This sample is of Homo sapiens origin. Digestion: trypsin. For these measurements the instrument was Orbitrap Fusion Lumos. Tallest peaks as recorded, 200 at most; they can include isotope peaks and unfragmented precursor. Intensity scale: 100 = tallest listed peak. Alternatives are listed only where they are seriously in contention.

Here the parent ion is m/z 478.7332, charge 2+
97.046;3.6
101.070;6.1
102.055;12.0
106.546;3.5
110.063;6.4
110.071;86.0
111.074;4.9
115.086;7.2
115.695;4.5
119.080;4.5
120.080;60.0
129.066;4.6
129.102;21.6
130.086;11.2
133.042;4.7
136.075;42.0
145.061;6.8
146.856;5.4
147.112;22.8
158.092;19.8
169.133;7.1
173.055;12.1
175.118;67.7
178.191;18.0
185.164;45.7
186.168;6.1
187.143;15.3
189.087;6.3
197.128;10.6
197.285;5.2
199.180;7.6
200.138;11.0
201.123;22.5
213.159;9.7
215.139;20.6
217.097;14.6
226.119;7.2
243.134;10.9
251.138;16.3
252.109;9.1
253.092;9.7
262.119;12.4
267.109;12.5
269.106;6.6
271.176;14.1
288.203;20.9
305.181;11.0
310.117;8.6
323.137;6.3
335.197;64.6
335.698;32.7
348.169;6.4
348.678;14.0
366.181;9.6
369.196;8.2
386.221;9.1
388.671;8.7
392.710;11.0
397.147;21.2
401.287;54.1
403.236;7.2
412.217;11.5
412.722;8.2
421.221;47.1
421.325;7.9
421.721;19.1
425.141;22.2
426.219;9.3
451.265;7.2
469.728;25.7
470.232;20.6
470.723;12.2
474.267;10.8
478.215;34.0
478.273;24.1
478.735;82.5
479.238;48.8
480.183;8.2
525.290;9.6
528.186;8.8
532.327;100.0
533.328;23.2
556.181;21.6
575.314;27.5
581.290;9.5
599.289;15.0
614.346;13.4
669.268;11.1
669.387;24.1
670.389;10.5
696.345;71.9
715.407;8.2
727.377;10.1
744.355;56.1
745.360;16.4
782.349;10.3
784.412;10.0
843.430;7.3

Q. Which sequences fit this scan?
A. DGDHMIIR, 0.99

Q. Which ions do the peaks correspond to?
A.
532.327,y4
110.071,imm(H)
478.735,precursor(2+)
175.118,y1
335.197,y5(2+)
401.287,y3
479.238,precursor(2+) 13C
421.221,y7(2+)
335.698,y5(2+) 13C
469.728,precursor-H2O(2+)
669.387,y5
533.328,y4 13C
425.141,b4
556.181,b5
397.147,a4
288.203,y2
470.232,precursor-H2O(2+) 13C
158.092,y1-NH3
421.721,y7(2+) 13C
271.176,y2-NH3
173.055,b2
412.217,y7-H2O(2+)
669.268,b6
392.710,y6(2+)
670.389,y5 13C
782.349,b7
784.412,y6
253.092,int DH
528.186,a5
310.117,int GDH
412.722,y7-H2O(2+) 13C
145.061,a2
269.106,int HM
111.074,imm(H) 13C

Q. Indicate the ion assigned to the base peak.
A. The signal at m/z 532.327 is annotated y4: the last 4 residues (MIIR), charge 1+.

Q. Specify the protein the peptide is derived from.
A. Retinol-binding protein 1 (RBP1, P09455), residues 46 to 53.